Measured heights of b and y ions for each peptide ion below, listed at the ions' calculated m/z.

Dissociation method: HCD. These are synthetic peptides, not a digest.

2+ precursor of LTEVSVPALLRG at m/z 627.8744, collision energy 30
215.1390	130	b2
232.1404	10	y2
313.7029	40	y6(2+)
344.1816	160	b3
345.2245	10	y3
443.2500	40	b4
529.3456	20	y5
530.2820	40	b5
626.3984	999	y6
725.4669	150	y7
812.4988	599	y8
911.5673	210	y9
1040.6099	180	y10
1141.6576	30	y11

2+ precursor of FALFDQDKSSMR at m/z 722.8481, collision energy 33
175.1190	250	y1
219.1128	999	b2
332.1969	380	b3
393.1915	130	y3
426.2056	100	y7(2+)
480.2235	300	y4
483.7191	270	y8(2+)
557.2533	639	y9(2+)
608.3185	470	y5
613.7953	569	y10(2+)
649.3139	330	y11(2+)
851.4040	549	y7
966.4309	999	y8
1113.4994	879	y9
1226.5834	280	y10

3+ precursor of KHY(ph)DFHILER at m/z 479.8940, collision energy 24
175.1190	60	y1
266.1612	20	b2
304.1616	10	y2
334.1979	110	y5(2+)
407.7321	849	y6(2+)
417.2456	270	y3
454.6762	330	b6(2+)
511.2182	170	b7(2+)
530.3297	360	y4
567.7603	10	b8(2+)
586.7604	220	y8(2+)
624.2178	400	b4
632.2816	60	b9(2+)
655.2899	999	y9(2+)
771.2862	40	b5
908.3451	10	b6
929.4839	10	y7

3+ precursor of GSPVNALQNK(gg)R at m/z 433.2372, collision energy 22
145.0608	160	b2
175.1190	20	y1
330.1828	20	y4(2+)
386.7249	20	y5(2+)
417.2568	20	y2
422.2434	10	y6(2+)
479.2649	80	y7(2+)
526.2620	20	b6
528.7991	70	y8(2+)
531.2997	160	y3
577.3254	999	y9(2+)
659.3583	170	y4
772.4424	40	y5
843.4796	20	y6
957.5225	80	y7

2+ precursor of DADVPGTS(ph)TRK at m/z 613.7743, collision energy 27
147.1128	20	y1
187.0713	100	b2
302.0983	999	b3
401.1667	230	b4
404.2616	20	y3
413.6946	410	y7(2+)
463.2288	100	y8(2+)
520.7422	20	y9(2+)
571.2599	20	y4
826.3818	889	y7
925.4503	20	y8
1040.4772	20	y9

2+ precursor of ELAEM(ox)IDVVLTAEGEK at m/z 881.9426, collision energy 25
147.1128	60	y1
243.1339	50	b2
314.1711	100	b3
333.1768	140	y3
443.2137	60	b4
462.2195	160	y4
533.2566	220	y5
590.2490	220	b5
634.3043	440	y6
660.8394	150	y12(2+)
703.3331	130	b6
725.3607	180	y13(2+)
747.3883	729	y7
760.8793	290	y14(2+)
818.3600	40	b7
846.4567	759	y8
917.4285	210	b8
945.5251	230	y9
1016.4969	150	b9
1060.5521	999	y10
1173.6361	519	y11
1320.6715	280	y12
1449.7141	90	y13
1520.7512	160	y14